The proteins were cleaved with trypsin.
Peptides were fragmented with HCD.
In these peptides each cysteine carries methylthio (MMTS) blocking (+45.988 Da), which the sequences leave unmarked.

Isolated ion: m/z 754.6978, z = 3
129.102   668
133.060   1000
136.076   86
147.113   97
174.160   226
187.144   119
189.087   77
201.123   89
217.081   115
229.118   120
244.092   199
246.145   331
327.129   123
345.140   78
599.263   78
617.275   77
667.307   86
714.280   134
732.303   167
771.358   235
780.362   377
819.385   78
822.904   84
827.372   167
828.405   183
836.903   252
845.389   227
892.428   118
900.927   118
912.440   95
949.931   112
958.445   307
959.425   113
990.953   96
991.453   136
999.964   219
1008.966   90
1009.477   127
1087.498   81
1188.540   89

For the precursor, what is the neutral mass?
The value is 2261.072 Da, the product of (m/z − 1.00728) and 3.

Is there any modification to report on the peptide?
None.

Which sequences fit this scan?
EEKTEDINQTKQDIQDTLN [high, 99%]

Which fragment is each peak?
ion	m/z
y(1)	133.060
y(2)	246.145
b(5)	617.275
b(6)	732.303
b(7)	845.389
b(8)	959.425
b(9)	1087.498
b(10)	1188.540
b(13)(2+)	780.362
b(14)(2+)	836.903
b(15)(2+)	900.927
b(16)(2+)	958.445
b(17)(2+)	1008.966
y(2)-NH3	229.118
b(5)-H2O	599.263
b(7)-H2O	827.372
b(13)-H2O(2+)	771.358
b(15)-NH3(2+)	892.428
b(16)-NH3(2+)	949.931
b(17)-H2O(2+)	999.964
DT-CO internal	189.087
DT internal	217.081
QD internal	244.092
QDT-H2O internal	327.129
QDT internal	345.140